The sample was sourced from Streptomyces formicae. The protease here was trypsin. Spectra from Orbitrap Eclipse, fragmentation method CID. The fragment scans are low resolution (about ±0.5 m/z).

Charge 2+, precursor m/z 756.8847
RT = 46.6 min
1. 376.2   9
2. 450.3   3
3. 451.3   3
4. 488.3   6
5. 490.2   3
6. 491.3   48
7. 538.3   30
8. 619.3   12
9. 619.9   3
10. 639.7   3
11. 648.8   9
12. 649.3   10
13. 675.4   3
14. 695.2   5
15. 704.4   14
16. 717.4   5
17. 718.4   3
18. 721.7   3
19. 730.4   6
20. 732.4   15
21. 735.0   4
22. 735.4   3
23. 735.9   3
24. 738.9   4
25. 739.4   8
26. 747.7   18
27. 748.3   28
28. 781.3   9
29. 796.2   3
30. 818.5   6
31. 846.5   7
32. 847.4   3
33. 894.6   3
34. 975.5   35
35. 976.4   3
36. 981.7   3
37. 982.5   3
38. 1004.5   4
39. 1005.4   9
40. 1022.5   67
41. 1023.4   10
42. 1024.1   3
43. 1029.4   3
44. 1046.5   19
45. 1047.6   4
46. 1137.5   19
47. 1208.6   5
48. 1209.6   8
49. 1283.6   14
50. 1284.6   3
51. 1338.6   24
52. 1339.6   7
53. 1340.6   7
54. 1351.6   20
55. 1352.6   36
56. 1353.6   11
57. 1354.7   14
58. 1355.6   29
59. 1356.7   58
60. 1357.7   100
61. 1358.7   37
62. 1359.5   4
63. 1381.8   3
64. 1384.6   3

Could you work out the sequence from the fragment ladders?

Precursor record: m/z 756.8847 | charge 2+ | neutral mass 1511.755 Da.

y series, read from the C-terminus, beginning at water plus a proton (19.018):
y? 538.3: +519.3 = a gap consistent with K(+304.21) + S
y? 781.3: +243.0 = a gap consistent with D + Q, or E + N, or G + W, or R + S
y? 1022.5: +241.2 = a gap consistent with L/I + Q
y? 1137.5: +115.0 = D
Remaining mass between the last y ion and MH+: 375.3 = A with the terminal +304.21

b series, N-terminal end first, starting from the mass of a proton (1.007):
b1 376.2: +375.2 = A with the terminal +304.21
b2 491.3: +115.1 = D
b3 619.3: +128.0 = Q
b4 732.4: +113.1 = L/I
b5 846.5: +114.1 = N
b6 975.5: +129.0 = E
b7 1046.5: +71.0 = A
b8 1209.6: +163.1 = Y
b9 1338.6: +129.0 = E
The last b ion falls 156.2 short of MH+ minus water, which corresponds to R

The match is [+304.2071]-ADQINEAYER (calculated mass 1511.754 Da). Note that the steps do not separate L from I.

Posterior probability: 99%
Matched peaks: 538.3 [y4], 781.3 [y6], 1022.5 [y8], 1137.5 [y9], 376.2 [b1], 491.3 [b2], 619.3 [b3], 732.4 [b4], 846.5 [b5], 975.5 [b6], 1046.5 [b7], 1209.6 [b8], 1338.6 [b9], 649.3 [y5-H2O], 1004.5 [y8-H2O], 1005.4 [y8-NH3], 1029.4 [b7-NH3], 704.4 [a4], 818.5 [a5], 747.7 [prec-H2O++], 847.4 [b5 isotope], 976.4 [b6 isotope], 1023.4 [y8 isotope], 1047.6 [b7 isotope], 1339.6 [b9 isotope]